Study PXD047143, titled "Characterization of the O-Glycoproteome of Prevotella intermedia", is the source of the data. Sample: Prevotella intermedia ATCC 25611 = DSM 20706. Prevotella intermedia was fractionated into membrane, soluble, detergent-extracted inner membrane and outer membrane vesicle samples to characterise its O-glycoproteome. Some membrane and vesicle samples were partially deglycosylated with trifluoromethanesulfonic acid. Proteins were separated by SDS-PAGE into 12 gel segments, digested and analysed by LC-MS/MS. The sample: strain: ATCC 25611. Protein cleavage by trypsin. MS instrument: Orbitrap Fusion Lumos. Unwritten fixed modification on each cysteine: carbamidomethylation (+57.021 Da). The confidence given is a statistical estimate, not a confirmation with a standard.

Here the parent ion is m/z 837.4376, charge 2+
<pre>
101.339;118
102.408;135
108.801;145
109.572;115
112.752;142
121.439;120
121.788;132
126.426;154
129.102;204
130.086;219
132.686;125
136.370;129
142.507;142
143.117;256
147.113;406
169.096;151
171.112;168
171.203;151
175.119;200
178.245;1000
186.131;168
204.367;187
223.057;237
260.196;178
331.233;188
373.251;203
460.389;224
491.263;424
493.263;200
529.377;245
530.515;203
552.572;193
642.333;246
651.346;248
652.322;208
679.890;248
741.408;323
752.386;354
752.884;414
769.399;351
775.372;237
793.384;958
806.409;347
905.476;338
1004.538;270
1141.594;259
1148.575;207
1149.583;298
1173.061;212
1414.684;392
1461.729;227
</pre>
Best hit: GIAGFSHVVDSICAIK
Estimated confidence: firm
Lower-ranked matches: none
Modifications: only the fixed ones
Calculated monoisotopic mass: 1672.8607 Da
Error: -0.0 ppm
Matched intensity: 41%
Fragment annotation: 147.113: y(1), 260.196: y(2), 331.233: y(3), 491.263: y(4), 806.409: y(7), 905.476: y(8), 1004.538: y(9), 1141.594: y(10), 752.386: y(14)++, 171.112: b(2), 769.399: b(8), 1414.684: b(14), 129.102: y(1)-H2O, 130.086: y(1)-NH3, 652.322: b(7)-H2O, 143.117: a(2), 741.408: a(8), 752.884: y(14)++ iso1